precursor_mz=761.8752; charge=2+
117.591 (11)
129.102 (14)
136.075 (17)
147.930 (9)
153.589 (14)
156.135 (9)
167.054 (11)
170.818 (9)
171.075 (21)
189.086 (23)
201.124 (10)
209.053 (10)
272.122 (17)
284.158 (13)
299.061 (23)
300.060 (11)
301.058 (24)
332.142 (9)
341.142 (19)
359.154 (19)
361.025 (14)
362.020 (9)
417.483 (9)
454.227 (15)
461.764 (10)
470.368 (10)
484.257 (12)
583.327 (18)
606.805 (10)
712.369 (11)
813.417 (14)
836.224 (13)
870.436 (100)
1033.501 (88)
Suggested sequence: TSTSLYGTEVHATR (prob. 99%)
Precursor mass error: -4.3 ppm
Explained intensity: 56%
Protein match: CRISPR-associated protein Cas7/Cst2/DevR (devR, A0A0K2GBH8)
Protein's organism: Nitrospira moscoviensis
Stretches of unproven order: T1-S2, T3-L5, H11-R14
Identified fragments: y4 484.257 | y5 583.327 | y6 712.369 | y7 813.417 | y8 870.436 | y9 1033.501 | b2 189.086 | b2-H2O 171.075 | b3-H2O 272.122 | b4-H2O 359.154 | internal-SL 201.124 | imm Y 136.075

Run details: The biological source of the sample is Nitrospira moscoviensis. Recorded for this sample: run type: fraction series; strain: M-1; genome: NZ_CP011801.1; material: cells; medium: NOB mineral salts medium with nitrite; setting: membrane bioreactor, steady state; extract: soluble protein fraction, high pH reversed-phase fractionated; fraction: high pH fraction 3. The sample was digested using trypsin. Instrument: Q Exactive.